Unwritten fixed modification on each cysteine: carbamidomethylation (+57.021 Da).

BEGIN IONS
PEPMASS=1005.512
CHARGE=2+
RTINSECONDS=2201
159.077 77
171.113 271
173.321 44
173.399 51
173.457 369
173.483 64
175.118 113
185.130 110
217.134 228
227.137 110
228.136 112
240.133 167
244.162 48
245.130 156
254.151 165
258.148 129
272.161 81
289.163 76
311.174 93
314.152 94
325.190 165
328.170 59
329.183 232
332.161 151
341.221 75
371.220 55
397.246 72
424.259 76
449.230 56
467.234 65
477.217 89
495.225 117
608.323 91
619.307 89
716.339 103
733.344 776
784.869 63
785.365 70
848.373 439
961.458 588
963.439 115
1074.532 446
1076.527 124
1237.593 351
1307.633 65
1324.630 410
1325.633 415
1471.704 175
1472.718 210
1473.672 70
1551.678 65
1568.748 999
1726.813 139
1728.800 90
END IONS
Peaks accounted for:
159.077 → internal GT
171.113 → b2
175.118 → y1
185.130 → internal AI
217.134 → internal PF-CO
228.136 → internal IN
245.130 → internal PF
254.151 → internal IGT-H2O
272.161 → internal IGT
289.163 → y2
314.152 → internal PFS-H2O
332.161 → internal PFS
341.221 → b4
424.259 → b5-H2O
495.225 → internal PFSY
619.307 → y5
733.344 → y6
784.869 → y13++
785.365 → y13++ iso1
848.373 → y7
961.458 → y8
1074.532 → y9
1237.593 → y10
1324.630 → y11
1325.633 → y11 iso1
1471.704 → y12
1472.718 → y12 iso1
1568.748 → y13
1726.813 → y15
Peptide matches:
1. VAIGTPFSYILDNCGINR [confident]
Modifications: only the fixed ones
Elemental formula: C89H140N24O27S
Protein's organism: Fusobacterium nucleatum
Measured neutral mass: 2009.009 Da
Order not shown by the fragments: V1-A2, C14-I16

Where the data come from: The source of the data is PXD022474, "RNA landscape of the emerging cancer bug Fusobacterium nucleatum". The sample was obtained from Fusobacterium nucleatum subsp. nucleatum ATCC 23726. Conditions of this sample: strain: ATCC 23726. Proteins were subjected to digestion with trypsin. The fragmentation method was HCD, and the measurements were made on Orbitrap Fusion.